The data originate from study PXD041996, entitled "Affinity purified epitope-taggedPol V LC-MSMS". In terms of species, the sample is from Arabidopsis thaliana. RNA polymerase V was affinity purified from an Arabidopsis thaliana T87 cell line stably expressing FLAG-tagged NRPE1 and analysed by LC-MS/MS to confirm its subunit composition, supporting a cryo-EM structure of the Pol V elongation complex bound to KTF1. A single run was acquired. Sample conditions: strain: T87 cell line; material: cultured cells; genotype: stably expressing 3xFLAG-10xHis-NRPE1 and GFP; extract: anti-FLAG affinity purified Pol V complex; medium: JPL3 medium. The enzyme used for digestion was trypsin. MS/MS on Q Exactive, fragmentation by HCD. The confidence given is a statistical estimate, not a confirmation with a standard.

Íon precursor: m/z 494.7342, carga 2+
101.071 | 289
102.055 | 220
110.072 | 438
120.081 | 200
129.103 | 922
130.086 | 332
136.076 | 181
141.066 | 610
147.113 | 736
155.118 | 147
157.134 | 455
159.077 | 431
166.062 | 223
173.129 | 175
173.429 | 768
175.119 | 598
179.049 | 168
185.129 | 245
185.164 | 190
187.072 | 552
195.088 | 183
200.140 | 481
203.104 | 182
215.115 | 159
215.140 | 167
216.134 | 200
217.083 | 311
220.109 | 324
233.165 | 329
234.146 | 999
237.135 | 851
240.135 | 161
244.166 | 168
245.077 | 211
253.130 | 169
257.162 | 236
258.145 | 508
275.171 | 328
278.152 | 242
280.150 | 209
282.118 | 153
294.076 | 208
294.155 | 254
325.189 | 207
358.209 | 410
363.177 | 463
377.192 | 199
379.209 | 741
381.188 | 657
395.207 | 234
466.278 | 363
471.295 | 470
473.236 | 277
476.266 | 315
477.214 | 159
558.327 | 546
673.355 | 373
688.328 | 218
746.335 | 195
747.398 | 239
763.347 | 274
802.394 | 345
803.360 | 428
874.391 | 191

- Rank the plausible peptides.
  #1 ADEDSPVQK | secure, 99%

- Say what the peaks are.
  101.071: imm. Q
102.055: imm. E
129.103: y1-H2O
130.086: y1-NH3
147.113: y1
159.077: a2
187.072: b2
257.162: y2-H2O
258.145: y2-NH3
275.171: y2
325.189: internal-PVQ
471.295: y4
558.327: y5
673.355: y6
802.394: y7

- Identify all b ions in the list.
  b2.

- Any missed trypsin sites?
  Zero missed sites.